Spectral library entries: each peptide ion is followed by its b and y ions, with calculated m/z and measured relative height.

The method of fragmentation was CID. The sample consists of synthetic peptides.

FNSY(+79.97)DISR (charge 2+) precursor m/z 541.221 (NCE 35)
[175.12,3] [y1]
[245.63,2] [y4^2+]
[262.12,44] [b2]
[349.15,4] [b3]
[375.24,8] [y3]
[467.69,10] [y7^2+]
[490.26,9] [y4]
[592.18,1] [b4]
[707.21,5] [b5]
[733.29,20] [y5]
[820.29,100] [b6]
[907.32,1] [b7]
[934.37,8] [y7]

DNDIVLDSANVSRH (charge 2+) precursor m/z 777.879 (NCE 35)
[230.08,4] [b2]
[312.18,4] [y2]
[345.10,37] [b3]
[399.21,19] [y3]
[443.21,2] [y8^2+]
[458.19,25] [b4]
[498.28,9] [y4]
[499.75,4] [y9^2+]
[549.29,11] [y10^2+]
[557.26,21] [b5]
[605.83,27] [y11^2+]
[612.32,22] [y5]
[663.34,12] [y12^2+]
[670.34,10] [b6]
[683.36,18] [y6]
[700.34,2] [b13^2+]
[720.37,38] [y13^2+]
[770.39,29] [y7]
[785.37,2] [b7]
[872.40,4] [b8]
[885.42,73] [y8]
[943.44,4] [b9]
[998.50,100] [y9]
[1057.48,3] [b10]
[1097.57,64] [y10]
[1156.55,11] [b11]
[1210.65,3] [y11]
[1243.58,1] [b12]
[1325.68,1] [y12]
[1399.68,28] [b13]

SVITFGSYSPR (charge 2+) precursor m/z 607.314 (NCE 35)
[175.12,2] [y1]
[187.11,8] [b2]
[272.17,29] [y2]
[300.19,16] [b3]
[359.20,57] [y3]
[401.24,20] [b4]
[407.20,3] [y7^2+]
[457.72,4] [y8^2+]
[514.26,56] [y9^2+]
[522.27,23] [y4]
[548.31,19] [b5]
[563.80,2] [y10^2+]
[666.32,100] [y6]
[692.36,11] [b7]
[813.39,52] [y7]
[855.42,24] [b8]
[914.44,66] [y8]
[942.46,25] [b9]
[1027.52,28] [y9]
[1039.51,3] [b10]

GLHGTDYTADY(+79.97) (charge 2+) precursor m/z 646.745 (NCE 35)
[262.05,12] [y1]
[308.17,1] [b3]
[377.07,75] [y2]
[423.19,3] [b8^2+]
[448.11,41] [y3]
[458.71,2] [b9^2+]
[466.24,6] [b5]
[516.23,49] [b10^2+]
[549.16,27] [y4]
[561.69,3] [y9^2+]
[581.27,17] [b6]
[618.23,11] [y10^2+]
[712.22,12] [y5]
[744.33,34] [b7]
[827.25,18] [y6]
[845.38,36] [b8]
[916.42,100] [b9]
[985.32,4] [y8]
[1031.44,31] [b10]
[1122.38,2] [y9]

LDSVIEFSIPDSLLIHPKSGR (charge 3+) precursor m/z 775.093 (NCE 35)
[229.12,2] [b2]
[272.66,1] [y5^2+]
[316.15,3] [b3]
[319.17,1] [y3]
[341.19,3] [y6^2+]
[397.74,3] [y7^2+]
[415.22,7] [b4]
[447.27,1] [y4]
[454.28,1] [y8^2+]
[510.82,7] [y9^2+]
[528.30,5] [b5]
[544.32,8] [y5]
[554.34,5] [y10^2+]
[611.85,6] [y11^2+]
[657.35,13] [b6]
[660.38,72] [y12^2+]
[681.38,6] [y6]
[716.92,48] [y13^2+]
[760.43,69] [y14^2+]
[794.46,5] [y7]
[804.41,6] [b7]
[833.97,77] [y15^2+]
[890.48,11] [b16^2+]
[891.45,7] [b8]
[898.49,100] [y16^2+]
[907.55,4] [y8]
[939.01,4] [b17^2+]
[955.03,100] [y17^2+]
[1003.05,2] [b18^2+]
[1004.53,20] [b9]
[1020.63,5] [y9]
[1046.57,5] [b19^2+]
[1048.08,14] [y19^2+]
[1075.08,2] [b20^2+]
[1105.59,3] [y20^2+]
[1107.66,1] [y10]
[1303.64,1] [b12]
[1319.74,1] [y12]